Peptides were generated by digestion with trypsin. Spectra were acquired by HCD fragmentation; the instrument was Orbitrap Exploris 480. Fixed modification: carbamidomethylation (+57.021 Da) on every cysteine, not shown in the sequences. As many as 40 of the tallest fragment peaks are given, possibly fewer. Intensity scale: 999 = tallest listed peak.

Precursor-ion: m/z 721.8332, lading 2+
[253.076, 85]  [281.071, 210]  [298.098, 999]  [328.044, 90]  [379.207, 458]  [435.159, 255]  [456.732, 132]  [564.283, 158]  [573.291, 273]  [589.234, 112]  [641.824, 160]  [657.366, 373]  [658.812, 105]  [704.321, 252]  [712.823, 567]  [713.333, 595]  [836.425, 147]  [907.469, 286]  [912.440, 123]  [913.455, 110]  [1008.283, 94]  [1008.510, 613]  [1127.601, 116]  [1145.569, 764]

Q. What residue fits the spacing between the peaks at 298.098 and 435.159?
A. Between the peaks lies a gap of 137.061, matching histidine (H), for which the residue mass is 137.059.

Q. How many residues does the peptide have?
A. 12 residues in total.

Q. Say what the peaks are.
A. y3 379.21 | y7 836.43 | y8 907.47 | y9 1008.51 | y10 1145.57 | y10 2+ 573.29 | y11 2+ 641.82 | b2 298.10 | b3 435.16 | y10-H2O 2+ 564.28 | b5-H2O 589.23 | prec-H2O 2+ 712.82 | prec-NH3 2+ 713.33

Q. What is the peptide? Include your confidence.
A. CHHTAIQTDGFR (almost certain, 99%)

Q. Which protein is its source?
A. Cold-shock protein CspA (cspA, Q1DBV4), residues 29 to 40.

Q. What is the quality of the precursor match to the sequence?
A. theoretical_mz=721.8333; error=-0.2 ppm.